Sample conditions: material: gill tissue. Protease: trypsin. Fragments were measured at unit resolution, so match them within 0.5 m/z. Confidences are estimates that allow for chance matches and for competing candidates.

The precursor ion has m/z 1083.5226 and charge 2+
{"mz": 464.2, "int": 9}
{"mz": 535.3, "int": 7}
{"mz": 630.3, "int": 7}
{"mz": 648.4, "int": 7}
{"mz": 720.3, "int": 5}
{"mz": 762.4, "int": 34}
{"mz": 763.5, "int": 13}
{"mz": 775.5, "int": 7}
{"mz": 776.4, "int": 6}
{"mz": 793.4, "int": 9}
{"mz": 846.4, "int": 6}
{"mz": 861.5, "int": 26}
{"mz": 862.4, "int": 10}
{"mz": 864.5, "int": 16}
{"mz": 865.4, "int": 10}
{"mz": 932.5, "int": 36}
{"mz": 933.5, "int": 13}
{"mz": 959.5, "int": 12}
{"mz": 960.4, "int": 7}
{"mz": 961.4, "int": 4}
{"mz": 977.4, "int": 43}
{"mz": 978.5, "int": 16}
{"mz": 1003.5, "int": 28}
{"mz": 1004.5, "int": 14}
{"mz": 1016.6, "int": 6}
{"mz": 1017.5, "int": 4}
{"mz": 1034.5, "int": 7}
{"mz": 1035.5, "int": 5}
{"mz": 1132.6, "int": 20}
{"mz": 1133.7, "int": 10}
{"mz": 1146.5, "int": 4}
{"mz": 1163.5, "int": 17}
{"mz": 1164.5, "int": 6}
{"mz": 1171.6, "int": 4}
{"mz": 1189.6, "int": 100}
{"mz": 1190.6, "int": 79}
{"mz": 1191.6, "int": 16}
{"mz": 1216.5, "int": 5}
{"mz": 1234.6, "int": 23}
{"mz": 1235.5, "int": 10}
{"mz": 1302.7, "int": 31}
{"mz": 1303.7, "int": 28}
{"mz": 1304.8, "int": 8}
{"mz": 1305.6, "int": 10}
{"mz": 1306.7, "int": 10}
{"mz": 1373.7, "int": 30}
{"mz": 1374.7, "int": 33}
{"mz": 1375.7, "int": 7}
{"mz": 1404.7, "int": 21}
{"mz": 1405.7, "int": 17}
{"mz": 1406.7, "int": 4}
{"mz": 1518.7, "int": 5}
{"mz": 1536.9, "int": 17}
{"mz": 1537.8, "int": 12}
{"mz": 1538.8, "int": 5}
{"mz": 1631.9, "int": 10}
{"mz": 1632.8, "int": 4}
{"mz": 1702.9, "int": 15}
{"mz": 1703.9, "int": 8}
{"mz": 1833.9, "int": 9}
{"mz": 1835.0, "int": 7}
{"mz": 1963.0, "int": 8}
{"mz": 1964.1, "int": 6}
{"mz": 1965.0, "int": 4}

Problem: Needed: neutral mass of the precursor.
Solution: 2165.031 Da, i.e. (m/z − 1.00728) × 2.

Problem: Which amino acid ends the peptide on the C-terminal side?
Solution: K, lysine.

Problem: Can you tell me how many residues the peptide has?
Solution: The peptide has 21 residues.

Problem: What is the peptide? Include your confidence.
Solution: SDVEQAYALGEAAVNLAMEGK
Certainty: near certain, 99%

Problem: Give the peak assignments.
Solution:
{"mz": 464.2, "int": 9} y(4)
{"mz": 535.3, "int": 7} y(5)
{"mz": 630.3, "int": 7} n/a
{"mz": 648.4, "int": 7} y(6)
{"mz": 720.3, "int": 5} n/a
{"mz": 762.4, "int": 34} y(7)
{"mz": 763.5, "int": 13} y(7) M+1
{"mz": 775.5, "int": 7} b(7)-H2O
{"mz": 776.4, "int": 6} n/a
{"mz": 793.4, "int": 9} b(7)
{"mz": 846.4, "int": 6} b(8)-H2O
{"mz": 861.5, "int": 26} y(8)
{"mz": 862.4, "int": 10} y(8) M+1
{"mz": 864.5, "int": 16} b(8)
{"mz": 865.4, "int": 10} b(8) M+1
{"mz": 932.5, "int": 36} y(9)
{"mz": 933.5, "int": 13} y(9) M+1
{"mz": 959.5, "int": 12} b(9)-H2O
{"mz": 960.4, "int": 7} n/a
{"mz": 961.4, "int": 4} n/a
{"mz": 977.4, "int": 43} b(9)
{"mz": 978.5, "int": 16} b(9) M+1
{"mz": 1003.5, "int": 28} y(10)
{"mz": 1004.5, "int": 14} y(10) M+1
{"mz": 1016.6, "int": 6} b(10)-H2O
{"mz": 1017.5, "int": 4} n/a
{"mz": 1034.5, "int": 7} b(10)
{"mz": 1035.5, "int": 5} b(10) M+1
{"mz": 1132.6, "int": 20} y(11)
{"mz": 1133.7, "int": 10} y(11) M+1
{"mz": 1146.5, "int": 4} b(11)-NH3
{"mz": 1163.5, "int": 17} b(11)
{"mz": 1164.5, "int": 6} b(11) M+1
{"mz": 1171.6, "int": 4} y(12)-H2O
{"mz": 1189.6, "int": 100} y(12)
{"mz": 1190.6, "int": 79} y(12) M+1
{"mz": 1191.6, "int": 16} n/a
{"mz": 1216.5, "int": 5} b(12)-H2O
{"mz": 1234.6, "int": 23} b(12)
{"mz": 1235.5, "int": 10} b(12) M+1
{"mz": 1302.7, "int": 31} y(13)
{"mz": 1303.7, "int": 28} y(13) M+1
{"mz": 1304.8, "int": 8} n/a
{"mz": 1305.6, "int": 10} b(13)
{"mz": 1306.7, "int": 10} b(13) M+1
{"mz": 1373.7, "int": 30} y(14)
{"mz": 1374.7, "int": 33} n/a
{"mz": 1375.7, "int": 7} n/a
{"mz": 1404.7, "int": 21} b(14)
{"mz": 1405.7, "int": 17} b(14) M+1
{"mz": 1406.7, "int": 4} n/a
{"mz": 1518.7, "int": 5} b(15)
{"mz": 1536.9, "int": 17} y(15)
{"mz": 1537.8, "int": 12} y(15) M+1
{"mz": 1538.8, "int": 5} n/a
{"mz": 1631.9, "int": 10} b(16)
{"mz": 1632.8, "int": 4} b(16) M+1
{"mz": 1702.9, "int": 15} b(17)
{"mz": 1703.9, "int": 8} b(17) M+1
{"mz": 1833.9, "int": 9} b(18)
{"mz": 1835.0, "int": 7} b(18) M+1
{"mz": 1963.0, "int": 8} b(19)
{"mz": 1964.1, "int": 6} n/a
{"mz": 1965.0, "int": 4} n/a

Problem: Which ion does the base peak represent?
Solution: m/z 1189.6 is labelled y(12), which refers to the last 12 residues (GEAAVNLAMEGK), charge 1+.

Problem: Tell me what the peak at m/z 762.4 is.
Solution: m/z 762.4 is assigned as y(7), that is, the last 7 residues (NLAMEGK), charge 1+.

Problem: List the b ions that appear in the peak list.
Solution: b7, b8, b9, b10, b11, b12, b13, b14, b15, b16, b17, b18 and b19.